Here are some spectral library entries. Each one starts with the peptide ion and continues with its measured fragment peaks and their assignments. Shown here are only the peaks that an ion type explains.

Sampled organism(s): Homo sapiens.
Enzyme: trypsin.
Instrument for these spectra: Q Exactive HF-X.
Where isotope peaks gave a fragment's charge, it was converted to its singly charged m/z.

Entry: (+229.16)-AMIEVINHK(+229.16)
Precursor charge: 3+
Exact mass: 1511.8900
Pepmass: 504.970
M/Z	rel. int.	ion
102.0551	13	immonium E
110.0715	73	immonium H
230.1710	100	tag ion
257.1718	12	y2²⁺
301.2081	7	b1
305.6797	6	y3-NH3²⁺
376.2768	72	y1
432.2491	21	b2
513.3345	10	y2
545.3342	18	b3
627.3811	15	y3
646.3809	6	a4
674.3759	57	b4
773.4464	17	b5
Estimated confidence: near certain

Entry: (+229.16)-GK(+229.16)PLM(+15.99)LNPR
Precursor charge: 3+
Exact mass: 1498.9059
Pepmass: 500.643
M/Z	rel. int.	ion
112.0871	11	immonium R-NH3
158.0928	12	y1-NH3
175.1195	36	y1
230.1710	100	tag ion
255.1459	36	y2-NH3
272.1725	15	y2
369.1893	10	y3-NH3
616.4565	39	a2
644.4510	24	b2
792.4755	23	y7-CH4SO
826.5938	29	a4
854.5889	30	b4
937.6259	33	b5-CH4SO
1001.6264	9	b5
1050.7095	14	b6-CH4SO
1164.7538	37	b7-CH4SO
1499.9165	9	p
Estimated confidence: near certain